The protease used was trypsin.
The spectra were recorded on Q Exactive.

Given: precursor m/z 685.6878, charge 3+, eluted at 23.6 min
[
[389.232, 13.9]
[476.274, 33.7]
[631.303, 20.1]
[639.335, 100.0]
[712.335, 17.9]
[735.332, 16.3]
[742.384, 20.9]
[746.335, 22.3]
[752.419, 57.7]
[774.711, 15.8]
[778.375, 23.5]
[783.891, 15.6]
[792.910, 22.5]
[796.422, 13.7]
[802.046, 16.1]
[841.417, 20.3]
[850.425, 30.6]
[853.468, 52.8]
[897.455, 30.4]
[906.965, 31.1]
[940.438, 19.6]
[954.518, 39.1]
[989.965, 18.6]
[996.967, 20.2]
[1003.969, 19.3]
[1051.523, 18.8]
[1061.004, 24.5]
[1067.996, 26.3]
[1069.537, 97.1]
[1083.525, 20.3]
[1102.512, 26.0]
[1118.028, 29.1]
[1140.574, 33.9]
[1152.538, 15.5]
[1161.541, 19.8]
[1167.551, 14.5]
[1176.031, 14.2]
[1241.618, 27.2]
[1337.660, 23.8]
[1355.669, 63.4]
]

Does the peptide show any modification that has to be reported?
No modifications to list.

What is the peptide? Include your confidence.
1. ELIDTKNTADTTIYSIEK: 99%

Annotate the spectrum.
476.274 y4
639.335 y5
742.384 y13 2+
752.419 y6
792.910 y14 2+
796.422 b7-H2O
841.417 y15-H2O 2+
850.425 y15 2+
853.468 y7
897.455 b8-H2O
906.965 y16 2+
954.518 y8
1051.523 y9-H2O
1069.537 y9
1083.525 b10-H2O
1140.574 y10
1241.618 y11
1337.660 y12-H2O
1355.669 y12